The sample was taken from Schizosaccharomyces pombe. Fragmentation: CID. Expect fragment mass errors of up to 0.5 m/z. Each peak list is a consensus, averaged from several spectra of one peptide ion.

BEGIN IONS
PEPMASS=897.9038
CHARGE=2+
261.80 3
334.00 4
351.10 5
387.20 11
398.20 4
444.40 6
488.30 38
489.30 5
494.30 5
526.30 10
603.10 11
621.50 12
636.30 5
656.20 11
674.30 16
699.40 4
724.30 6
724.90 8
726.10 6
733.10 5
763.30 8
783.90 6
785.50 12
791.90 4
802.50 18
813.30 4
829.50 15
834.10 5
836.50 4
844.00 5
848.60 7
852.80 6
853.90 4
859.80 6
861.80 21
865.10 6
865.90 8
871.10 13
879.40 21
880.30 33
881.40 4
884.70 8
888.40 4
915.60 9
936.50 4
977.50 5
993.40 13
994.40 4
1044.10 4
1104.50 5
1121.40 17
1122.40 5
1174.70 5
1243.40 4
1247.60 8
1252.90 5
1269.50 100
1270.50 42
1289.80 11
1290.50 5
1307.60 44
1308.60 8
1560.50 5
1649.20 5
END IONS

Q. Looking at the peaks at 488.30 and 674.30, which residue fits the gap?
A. The match is tryptophan (W): gap 186.00, residue mass 186.08.

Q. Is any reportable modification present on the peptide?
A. Yes, the peptide is modified: oxidation on M2.

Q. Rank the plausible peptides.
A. SM[Oxidation]YQPQEIQWPEDK
Reliability: 0.99

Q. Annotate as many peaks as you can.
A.
398.20,b(3)
488.30,y(4)
489.30,y(4) iso1
526.30,b(4)
656.20,y(5)-H2O
674.30,y(5)
699.40,y(11)++
785.50,y(6)-NH3
802.50,y(6)
880.30,b(7)
881.40,b(7) iso1
915.60,y(7)
993.40,b(8)
994.40,b(8) iso1
1104.50,b(9)-NH3
1121.40,b(9)
1122.40,b(9) iso1
1269.50,y(10)
1270.50,y(10) iso1
1290.50,b(10)-NH3
1307.60,b(10)
1308.60,b(10) iso1

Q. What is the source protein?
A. Small ribosomal subunit protein mS23 (rsm25, O42911), residues 63 to 76.

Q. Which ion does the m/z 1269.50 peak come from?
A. m/z 1269.50 is assigned as y(10), that is, the last 10 residues (PQEIQWPEDK), charge 1+.

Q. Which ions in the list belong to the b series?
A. b3, b4, b7, b8, b9 and b10.

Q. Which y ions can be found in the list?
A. y4, y5, y6, y7, y10 and y11.